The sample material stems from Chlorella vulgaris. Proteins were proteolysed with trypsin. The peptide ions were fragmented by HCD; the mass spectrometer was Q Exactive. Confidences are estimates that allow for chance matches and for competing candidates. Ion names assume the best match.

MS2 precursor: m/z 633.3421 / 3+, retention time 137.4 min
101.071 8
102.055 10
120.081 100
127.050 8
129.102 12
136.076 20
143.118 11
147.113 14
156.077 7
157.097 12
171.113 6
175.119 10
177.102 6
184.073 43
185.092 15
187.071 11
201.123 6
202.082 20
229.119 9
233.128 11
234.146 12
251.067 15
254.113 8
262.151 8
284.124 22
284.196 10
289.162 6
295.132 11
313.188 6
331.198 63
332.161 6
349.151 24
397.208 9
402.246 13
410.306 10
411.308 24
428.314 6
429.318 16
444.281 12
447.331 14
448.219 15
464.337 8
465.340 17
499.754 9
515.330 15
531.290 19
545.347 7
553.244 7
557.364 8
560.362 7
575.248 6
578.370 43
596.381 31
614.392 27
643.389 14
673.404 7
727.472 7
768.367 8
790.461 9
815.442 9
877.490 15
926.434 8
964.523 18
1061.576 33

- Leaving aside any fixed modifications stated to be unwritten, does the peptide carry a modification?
  No reportable modification.

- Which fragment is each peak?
  F immonium	120.081
y9	1061.576
int(PAD)	284.124
y9²⁺	531.290
y8	964.523
y7	877.490
y4	515.330
y5	643.389
y3	402.246
y1	175.119
int(LLG)	284.196
int(PADL)	397.208
y6	790.461
Q immonium	101.071
y2	289.162

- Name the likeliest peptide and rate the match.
  GNPADLLGVPSSFQILNR
Estimated confidence: secure, 99%

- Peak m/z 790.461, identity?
  The annotation at m/z 790.461 is y6, which stands for the last 6 residues (FQILNR), charge 1+.